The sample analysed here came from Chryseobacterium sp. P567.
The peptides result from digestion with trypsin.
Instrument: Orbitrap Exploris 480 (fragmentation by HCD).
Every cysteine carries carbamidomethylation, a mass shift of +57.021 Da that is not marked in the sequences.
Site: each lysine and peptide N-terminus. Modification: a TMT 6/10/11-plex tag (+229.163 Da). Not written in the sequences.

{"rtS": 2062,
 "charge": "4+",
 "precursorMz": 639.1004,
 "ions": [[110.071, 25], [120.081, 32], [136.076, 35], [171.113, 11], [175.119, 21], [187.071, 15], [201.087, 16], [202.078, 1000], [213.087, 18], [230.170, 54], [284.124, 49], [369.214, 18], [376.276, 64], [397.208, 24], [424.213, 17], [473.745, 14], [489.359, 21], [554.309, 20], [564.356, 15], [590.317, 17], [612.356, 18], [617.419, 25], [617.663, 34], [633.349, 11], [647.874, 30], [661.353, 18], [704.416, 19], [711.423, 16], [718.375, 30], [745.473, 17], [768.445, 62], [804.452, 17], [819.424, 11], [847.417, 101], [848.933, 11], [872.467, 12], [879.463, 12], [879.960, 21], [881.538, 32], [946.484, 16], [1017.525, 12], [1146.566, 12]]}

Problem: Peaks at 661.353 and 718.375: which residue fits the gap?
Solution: The residue matching the gap of 57.022 is glycine (G), residue mass 57.021.

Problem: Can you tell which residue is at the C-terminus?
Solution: K, that is, lysine.

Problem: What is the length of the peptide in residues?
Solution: A total of 19 residues.

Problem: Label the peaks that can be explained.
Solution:
b6: 847.417
y1: 376.276
whole tag: 230.170
y9²⁺: 647.874
b5: 718.375
immonium H: 110.071
y3: 617.419
y2: 489.359
y7-NH3²⁺: 554.309
y10²⁺: 704.416
y8²⁺: 612.356
b4: 661.353
y12²⁺: 804.452
y4: 745.473
b3: 590.317
b7: 946.484
b9: 1146.566
b8: 1017.525
a6: 819.424

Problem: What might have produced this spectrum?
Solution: QMTAGEVAELAVQNHQQLK
Confidence: 0.99

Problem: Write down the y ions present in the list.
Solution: y1, y2, y3, y4, y8, y9, y10 and y12.

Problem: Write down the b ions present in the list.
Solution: b3, b4, b5, b6, b7, b8 and b9.